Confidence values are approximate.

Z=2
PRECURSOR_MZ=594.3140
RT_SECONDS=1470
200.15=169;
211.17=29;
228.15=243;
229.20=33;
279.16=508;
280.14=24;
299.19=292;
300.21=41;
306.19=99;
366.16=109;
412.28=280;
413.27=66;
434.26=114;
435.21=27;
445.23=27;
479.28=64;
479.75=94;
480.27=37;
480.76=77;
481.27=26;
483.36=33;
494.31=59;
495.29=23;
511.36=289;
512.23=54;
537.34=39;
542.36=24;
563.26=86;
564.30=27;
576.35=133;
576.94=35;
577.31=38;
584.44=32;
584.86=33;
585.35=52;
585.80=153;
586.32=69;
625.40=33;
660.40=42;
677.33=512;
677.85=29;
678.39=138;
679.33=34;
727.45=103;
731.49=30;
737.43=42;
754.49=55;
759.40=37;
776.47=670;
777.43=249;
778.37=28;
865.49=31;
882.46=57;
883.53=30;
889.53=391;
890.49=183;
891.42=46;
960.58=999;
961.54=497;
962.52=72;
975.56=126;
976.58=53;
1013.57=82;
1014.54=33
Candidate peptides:
1. NIALVNEQMR, probability 0.99
Modifications: none; Matched intensity: 73%; Bonds covered: 9 of 9; Protein match: cysteine-S-conjugate beta-lyase (Blon_2320, B7GNM2); Location: 325-334; Organism: Bifidobacterium longum; Measured neutral mass: 1186.613 Da
Peak annotations:
306.19: y(2)
434.26: y(3)
563.26: y(4)
677.33: y(5)
776.47: y(6)
889.53: y(7)
445.23: y(7)++
960.58: y(8)
537.34: y(9)++
228.15: b(2)
299.19: b(3)
412.28: b(4)
511.36: b(5)
625.40: b(6)
754.49: b(7)
882.46: b(8)
1013.57: b(9)
660.40: y(5)-NH3
759.40: y(6)-NH3
211.17: b(2)-NH3
494.31: b(5)-NH3
737.43: b(7)-NH3
865.49: b(8)-NH3
200.15: a(2)
483.36: a(5)
585.35: precursor-H2O++
413.27: b(4) M+1
435.21: y(3) M+1
495.29: b(5)-NH3 M+1
512.23: b(5) M+1
564.30: y(4) M+1
777.43: y(6) M+1
883.53: b(8) M+1
890.49: y(7) M+1
961.54: y(8) M+1
1014.54: b(9) M+1

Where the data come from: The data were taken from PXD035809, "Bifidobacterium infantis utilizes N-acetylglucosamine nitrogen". Species listed for the study: Bifidobacterium longum subsp. infantis and Bifidobacterium longum subsp. infantis ATCC 15697 = JCM 1222 = DSM 20088. Experimental condition: strain: ATCC 15697 (UMA 272); material: cells; medium: modified MRS with L-cysteine 0.03% only; time: mid-exponential phase. Enzyme used for proteolysis: trypsin. Acquisition was done on Orbitrap Fusion. Fragment masses are of low resolution, good to about 0.5 m/z.